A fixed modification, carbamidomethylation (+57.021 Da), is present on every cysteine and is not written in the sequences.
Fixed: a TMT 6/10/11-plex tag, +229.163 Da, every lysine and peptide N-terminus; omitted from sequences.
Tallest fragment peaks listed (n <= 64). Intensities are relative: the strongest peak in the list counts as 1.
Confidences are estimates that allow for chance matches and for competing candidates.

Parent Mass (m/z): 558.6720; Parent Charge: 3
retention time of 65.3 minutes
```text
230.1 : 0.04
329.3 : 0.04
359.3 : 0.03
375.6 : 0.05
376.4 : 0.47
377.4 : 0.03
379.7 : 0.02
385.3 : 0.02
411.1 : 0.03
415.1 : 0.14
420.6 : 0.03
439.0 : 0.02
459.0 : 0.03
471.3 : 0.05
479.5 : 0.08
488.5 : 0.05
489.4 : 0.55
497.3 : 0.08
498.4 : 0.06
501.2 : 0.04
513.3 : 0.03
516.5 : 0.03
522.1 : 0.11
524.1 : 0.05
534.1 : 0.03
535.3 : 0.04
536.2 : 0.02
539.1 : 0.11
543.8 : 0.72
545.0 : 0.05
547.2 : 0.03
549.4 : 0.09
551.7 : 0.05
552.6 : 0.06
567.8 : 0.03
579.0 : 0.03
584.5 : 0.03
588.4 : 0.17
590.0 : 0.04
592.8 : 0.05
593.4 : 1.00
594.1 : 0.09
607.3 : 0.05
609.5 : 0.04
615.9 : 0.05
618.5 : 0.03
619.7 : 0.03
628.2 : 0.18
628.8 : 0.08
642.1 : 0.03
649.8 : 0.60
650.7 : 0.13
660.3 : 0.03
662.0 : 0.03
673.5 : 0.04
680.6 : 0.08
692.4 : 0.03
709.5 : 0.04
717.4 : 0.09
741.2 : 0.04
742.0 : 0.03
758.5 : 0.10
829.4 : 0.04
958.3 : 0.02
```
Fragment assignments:
376.4: y1 +K
489.4: y2 +L
717.4: y4 +EV
459.0: y6++ +AQ
758.5: b6
829.4: b7 +A
415.1: b7++
593.4: b10++ +QEV
649.8: b11++ +L
513.3: b3-H2O
543.8: y8++ or b9++
588.4: y3 or b4
377.4: y1 13C
Shortlist: {"IMGGVAAQEVLK": "90%"}
Modified residues: only the fixed ones
Formula: C69[13C]8H134N16[15N]2O20S
Error: -0.6 ppm
Cleavages seen: 5 of 11
Measured neutral mass: 1672.994 Da
Order taken from the database: I1-A6, E9-V10

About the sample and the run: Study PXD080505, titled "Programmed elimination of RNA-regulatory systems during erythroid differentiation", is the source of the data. The study's record names Homo sapiens and Mus musculus. Sample conditions: material: sorted blood reticulocytes; method: TMT multiplexed, SPS-MS3 with FAIMS; fraction: BPRP fraction 12. Protein digestion was performed with trypsin. The peptide ions were fragmented by CID. The fragment scans are low resolution (about ±0.5 m/z).